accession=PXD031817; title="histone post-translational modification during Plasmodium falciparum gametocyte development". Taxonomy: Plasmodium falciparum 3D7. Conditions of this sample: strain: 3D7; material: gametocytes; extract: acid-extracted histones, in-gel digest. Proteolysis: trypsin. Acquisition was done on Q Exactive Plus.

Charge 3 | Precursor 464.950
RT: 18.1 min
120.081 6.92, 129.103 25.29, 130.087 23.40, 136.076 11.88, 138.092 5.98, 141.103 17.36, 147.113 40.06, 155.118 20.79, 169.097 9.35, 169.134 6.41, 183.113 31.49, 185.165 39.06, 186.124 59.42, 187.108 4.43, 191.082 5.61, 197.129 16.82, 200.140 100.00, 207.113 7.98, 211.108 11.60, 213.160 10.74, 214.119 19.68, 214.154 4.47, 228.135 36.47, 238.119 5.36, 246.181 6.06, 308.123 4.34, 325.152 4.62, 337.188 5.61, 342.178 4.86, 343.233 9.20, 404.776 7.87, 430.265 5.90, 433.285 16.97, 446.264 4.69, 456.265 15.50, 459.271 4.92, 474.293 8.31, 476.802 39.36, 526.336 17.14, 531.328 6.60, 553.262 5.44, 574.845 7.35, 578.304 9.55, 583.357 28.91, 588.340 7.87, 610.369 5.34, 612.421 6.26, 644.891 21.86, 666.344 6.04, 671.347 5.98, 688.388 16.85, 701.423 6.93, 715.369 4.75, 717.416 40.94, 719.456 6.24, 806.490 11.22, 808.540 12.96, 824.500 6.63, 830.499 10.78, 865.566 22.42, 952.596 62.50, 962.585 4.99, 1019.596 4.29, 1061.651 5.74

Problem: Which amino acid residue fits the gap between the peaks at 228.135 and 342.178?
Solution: With a residue mass of 114.043, asparagine (N) matches the gap of 114.043.

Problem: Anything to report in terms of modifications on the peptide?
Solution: None to report.

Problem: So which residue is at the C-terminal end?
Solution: Lysine (K).

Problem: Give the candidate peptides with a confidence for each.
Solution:
1) NLNVSGPVRLPVK [99%]

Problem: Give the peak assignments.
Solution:
y1 147.11
y2 246.18
y3 343.23
y5 612.42
y7 808.54
y7^2 404.78
y8 865.57
y8^2 433.29
y9 952.60
y9^2 476.80
y10^2 526.34
y11^2 583.36
b2 228.14
b3 342.18
y1-H2O 129.10
y1-NH3 130.09
y11-NH3^2 574.85
b2-NH3 211.11
b3-NH3 325.15
a2 200.14
prec-NH3^3 459.27
internal VS-H2O 169.10
internal PV-CO 169.13
internal NV-CO 186.12
internal VS 187.11
internal PV 197.13
internal NV 214.12

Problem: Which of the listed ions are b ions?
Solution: b2 and b3.

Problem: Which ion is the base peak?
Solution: m/z 200.140, ion a2, the first 2 residues (NL), charge 1+, minus CO.

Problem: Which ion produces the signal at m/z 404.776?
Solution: Peak at m/z 404.776, assigned y7^2: the last 7 residues (PVRLPVK), charge 2+.